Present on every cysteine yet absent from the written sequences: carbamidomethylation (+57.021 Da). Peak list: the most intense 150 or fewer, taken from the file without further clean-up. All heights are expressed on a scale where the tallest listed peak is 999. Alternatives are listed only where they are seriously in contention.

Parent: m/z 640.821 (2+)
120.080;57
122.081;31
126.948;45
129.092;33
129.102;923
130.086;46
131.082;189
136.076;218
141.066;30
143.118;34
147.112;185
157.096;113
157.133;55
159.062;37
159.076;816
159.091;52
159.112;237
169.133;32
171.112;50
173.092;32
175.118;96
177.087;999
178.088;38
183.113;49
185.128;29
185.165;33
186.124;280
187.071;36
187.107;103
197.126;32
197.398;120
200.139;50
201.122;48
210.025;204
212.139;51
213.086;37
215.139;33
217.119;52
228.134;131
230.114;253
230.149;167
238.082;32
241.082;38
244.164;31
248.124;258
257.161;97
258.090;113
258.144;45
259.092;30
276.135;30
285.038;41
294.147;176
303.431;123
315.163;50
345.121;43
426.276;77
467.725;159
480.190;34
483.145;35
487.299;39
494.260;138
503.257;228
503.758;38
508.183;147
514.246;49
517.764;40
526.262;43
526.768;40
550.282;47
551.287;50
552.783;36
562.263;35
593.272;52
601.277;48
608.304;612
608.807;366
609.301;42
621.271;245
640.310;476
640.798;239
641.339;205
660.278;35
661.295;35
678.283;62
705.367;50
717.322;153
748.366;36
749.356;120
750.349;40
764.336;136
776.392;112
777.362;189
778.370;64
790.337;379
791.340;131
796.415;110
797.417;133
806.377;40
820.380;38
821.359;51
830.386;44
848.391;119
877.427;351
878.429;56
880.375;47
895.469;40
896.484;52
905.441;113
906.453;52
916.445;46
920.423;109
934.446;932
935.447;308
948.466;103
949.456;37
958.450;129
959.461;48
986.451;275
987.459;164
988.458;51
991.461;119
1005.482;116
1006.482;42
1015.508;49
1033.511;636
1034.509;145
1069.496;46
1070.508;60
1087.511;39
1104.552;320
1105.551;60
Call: AGKPCSYIGVASA
Estimated probability: 99%
Close rivals: none close
Protein: Copper transport protein ATOX1 (ATOX1, A0A2B4S164)
Taxon: Stylophora pistillata
Measured neutral mass: 1279.627 Da
Fragment matches: 136.076: imm(Y), 159.076: y2-H2O, 177.087: y2, 178.088: y2 M+1, 228.134: internal GVA, 230.114: y3-H2O, 248.124: y3, 257.161: b3, 258.144: internal VAS, 345.121: internal PCS, 467.725: b9++, 508.183: internal PCSY, 514.246: b5, 552.783: b11++, 601.277: b6, 621.271: internal PCSYI, 764.336: b7, 877.427: b8, 878.429: b8 M+1, 906.453: a9, 916.445: b9-H2O, 934.446: b9, 935.447: b9 M+1, 1015.508: b10-H2O, 1033.511: b10, 1034.509: b10 M+1, 1087.511: b11-NH3, 1104.552: b11, 1105.551: b11 M+1

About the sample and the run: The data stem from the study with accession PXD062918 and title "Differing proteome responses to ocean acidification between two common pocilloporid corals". Sample source (organism): Stylophora pistillata. Experimental condition: material: whole body tissue; treatment: seawater pCO2 ~940 ppm; time: 62 days; medium: seawater at 28 C; method: Q Exactive HF, label-free. The proteins had been digested by trypsin. The spectra were recorded with HCD fragmentation.